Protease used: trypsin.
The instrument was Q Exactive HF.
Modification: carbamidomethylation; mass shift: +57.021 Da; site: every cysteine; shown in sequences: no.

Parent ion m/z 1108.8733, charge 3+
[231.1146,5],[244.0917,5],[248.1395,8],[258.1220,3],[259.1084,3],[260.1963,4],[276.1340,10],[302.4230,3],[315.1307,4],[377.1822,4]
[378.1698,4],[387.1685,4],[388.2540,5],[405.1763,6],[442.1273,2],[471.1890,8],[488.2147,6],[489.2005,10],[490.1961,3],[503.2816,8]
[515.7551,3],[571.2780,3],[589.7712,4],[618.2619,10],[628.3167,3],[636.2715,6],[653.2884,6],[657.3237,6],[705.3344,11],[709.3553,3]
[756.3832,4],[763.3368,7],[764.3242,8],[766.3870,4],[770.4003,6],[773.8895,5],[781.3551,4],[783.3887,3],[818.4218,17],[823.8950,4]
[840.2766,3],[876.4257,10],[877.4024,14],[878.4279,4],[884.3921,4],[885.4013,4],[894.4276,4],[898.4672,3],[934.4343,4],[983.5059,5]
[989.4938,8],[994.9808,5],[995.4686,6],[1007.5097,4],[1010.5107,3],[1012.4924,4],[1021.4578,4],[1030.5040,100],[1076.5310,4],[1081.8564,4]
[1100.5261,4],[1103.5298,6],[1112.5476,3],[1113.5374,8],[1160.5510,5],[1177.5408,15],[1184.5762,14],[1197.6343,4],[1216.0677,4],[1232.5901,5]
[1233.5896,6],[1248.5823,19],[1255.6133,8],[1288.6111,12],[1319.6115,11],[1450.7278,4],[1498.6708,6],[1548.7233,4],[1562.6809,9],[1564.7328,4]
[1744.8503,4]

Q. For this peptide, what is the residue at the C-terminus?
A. That is lysine (K).

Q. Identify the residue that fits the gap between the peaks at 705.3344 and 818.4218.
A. Between the peaks lies a gap of 113.0874, matching leucine or isoleucine (L/I), for which the residue mass is 113.0841.

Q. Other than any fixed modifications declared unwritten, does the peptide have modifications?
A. Yes, list oxidation on M20.

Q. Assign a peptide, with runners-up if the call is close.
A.
* QFETFQILNEKGEVVNEAAM[Oxidation]PDLSDDQLK	secure, 99%

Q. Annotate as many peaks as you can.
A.
244.0917: NE internal
248.1395: a2
258.1220: b2-H2O
259.1084: b2-NH3
260.1963: y2
276.1340: b2
315.1307: NEA internal
377.1822: a3
387.1685: b3-H2O
388.2540: y3
405.1763: b3
488.2147: b4-H2O
489.2005: b4-NH3
503.2816: y4
515.7551: y9++
636.2715: b5-NH3
653.2884: b5
705.3344: y6
709.3553: b12-H2O++
763.3368: b6-H2O
764.3242: b6-NH3
773.8895: b13-H2O++
781.3551: b6
818.4218: y7
823.8950: b14-NH3++
876.4257: b7-H2O
877.4024: b7-NH3
894.4276: b7
989.4938: b8-H2O
994.9808: b17-NH3++
1007.5097: b8
1012.4924: y9-H2O
1030.5040: y9
1113.5374: y10-CH4SO
1177.5408: y10
1184.5762: y11-CH4SO
1216.0677: y22++
1232.5901: b10-H2O
1233.5896: b10-NH3
1248.5823: y11
1255.6133: y12-CH4SO
1319.6115: y12
1562.6809: y14